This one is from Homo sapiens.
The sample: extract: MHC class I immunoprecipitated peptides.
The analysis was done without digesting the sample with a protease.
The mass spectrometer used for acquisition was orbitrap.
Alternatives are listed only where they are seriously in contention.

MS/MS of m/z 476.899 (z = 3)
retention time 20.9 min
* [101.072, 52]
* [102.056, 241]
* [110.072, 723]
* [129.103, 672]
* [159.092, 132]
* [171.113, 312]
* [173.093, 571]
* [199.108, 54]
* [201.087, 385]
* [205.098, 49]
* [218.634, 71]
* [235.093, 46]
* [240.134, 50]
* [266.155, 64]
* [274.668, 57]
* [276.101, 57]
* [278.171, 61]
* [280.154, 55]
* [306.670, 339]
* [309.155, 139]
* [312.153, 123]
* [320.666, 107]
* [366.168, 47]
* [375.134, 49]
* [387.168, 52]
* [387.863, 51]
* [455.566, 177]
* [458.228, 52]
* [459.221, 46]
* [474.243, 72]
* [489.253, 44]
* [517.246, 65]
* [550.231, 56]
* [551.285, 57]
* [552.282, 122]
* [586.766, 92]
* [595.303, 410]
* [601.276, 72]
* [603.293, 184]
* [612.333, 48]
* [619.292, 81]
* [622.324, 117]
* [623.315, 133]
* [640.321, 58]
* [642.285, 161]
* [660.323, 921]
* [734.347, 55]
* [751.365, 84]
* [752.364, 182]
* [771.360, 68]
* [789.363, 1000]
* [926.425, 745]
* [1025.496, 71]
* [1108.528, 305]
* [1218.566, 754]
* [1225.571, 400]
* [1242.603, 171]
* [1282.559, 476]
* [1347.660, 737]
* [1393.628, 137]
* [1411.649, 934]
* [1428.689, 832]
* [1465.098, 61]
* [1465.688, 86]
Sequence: KQM[Oxidation]VHEGNQRW
Est. probability: 0.99
Formula: C60H93N21O18S; Monoisotopic mass: 1427.6728 Da; Bonds covered: 8 of 10; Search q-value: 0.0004; Measured neutral mass: 1427.675 Da; Residues the ladder does not order: K1-Q2, Q9-R10
Fragment matches: 101.072: immonium Q; 102.056: immonium E; 110.072: immonium H; 159.092: immonium W; 205.098: y1; 240.134: b2-NH3; 312.153: b5-NH3++; 320.666: b5++; 387.168: b3-NH3; 455.566: precursor-CH4SO+++; 489.253: y3; 586.766: y9++; 603.293: y4; 612.333: a5; 622.324: b5-H2O; 640.321: b5; 642.285: y10-NH3++; 660.323: y5; 751.365: b6-H2O; 771.360: y6-H2O; 789.363: y6; 926.425: y7; 1025.496: y8; 1108.528: y9-CH4SO; 1282.559: y10-H2O; 1428.689: precursor